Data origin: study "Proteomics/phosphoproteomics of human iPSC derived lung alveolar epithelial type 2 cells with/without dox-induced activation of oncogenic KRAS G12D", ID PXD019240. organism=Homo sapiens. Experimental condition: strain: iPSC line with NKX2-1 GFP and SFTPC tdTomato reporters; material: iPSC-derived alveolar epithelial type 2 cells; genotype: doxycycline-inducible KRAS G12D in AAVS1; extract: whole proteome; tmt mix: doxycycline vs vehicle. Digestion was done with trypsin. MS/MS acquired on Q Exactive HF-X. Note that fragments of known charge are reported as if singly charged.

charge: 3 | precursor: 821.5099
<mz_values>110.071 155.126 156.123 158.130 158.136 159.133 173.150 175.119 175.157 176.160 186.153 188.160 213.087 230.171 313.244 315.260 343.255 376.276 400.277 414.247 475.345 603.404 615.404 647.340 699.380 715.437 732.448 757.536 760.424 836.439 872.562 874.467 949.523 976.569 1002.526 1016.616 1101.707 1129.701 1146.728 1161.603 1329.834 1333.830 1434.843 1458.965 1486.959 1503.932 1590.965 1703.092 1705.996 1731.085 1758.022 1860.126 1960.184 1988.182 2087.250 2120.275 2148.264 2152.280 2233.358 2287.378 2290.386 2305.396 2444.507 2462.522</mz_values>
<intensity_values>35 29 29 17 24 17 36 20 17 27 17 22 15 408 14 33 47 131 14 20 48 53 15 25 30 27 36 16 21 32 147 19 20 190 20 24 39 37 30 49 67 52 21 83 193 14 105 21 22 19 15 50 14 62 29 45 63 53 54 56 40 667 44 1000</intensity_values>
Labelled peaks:
  376.276 y_1
  475.345 y_2
  603.404 y_3
  732.448 y_4
  976.569 y_6
  1333.830 y_7
  1503.932 y_9
  1590.965 y_10
  1705.996 y_11
  2120.275 y_13
  343.255 b_1
  400.277 b_2
  757.536 b_3
  872.562 b_4
  1016.616 b_6
  1129.701 b_7
  1486.959 b_8
  1731.085 b_10
  1860.126 b_11
  1988.182 b_12
  2087.250 b_13
  315.260 a_1
  1101.707 a_7
  1458.965 a_8
  1703.092 a_10
  1960.184 a_12
  2462.522 p
  615.404 int. SGLK[TMT6plex]
  230.171 tag ion
Leading candidate: [TMT6plex]-LGK[TMT6plex]DSGLK[TMT6plex]PFEQVK[TMT6plex]
Assignment confidence: very strong
Modified residues: a TMT 6/10/11-plex tag on the N-terminus, a TMT 6/10/11-plex tag on K3, a TMT 6/10/11-plex tag on K8 and a TMT 6/10/11-plex tag on K14
Molecular formula: C102[13C]16H196N22[15N]4O29
Calculated mass: 2461.5080 Da
Error: -0.0 ppm
Share of listed intensity explained: 64%
Bonds covered: 12 of 13
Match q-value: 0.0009
Order taken from the database: P9-F10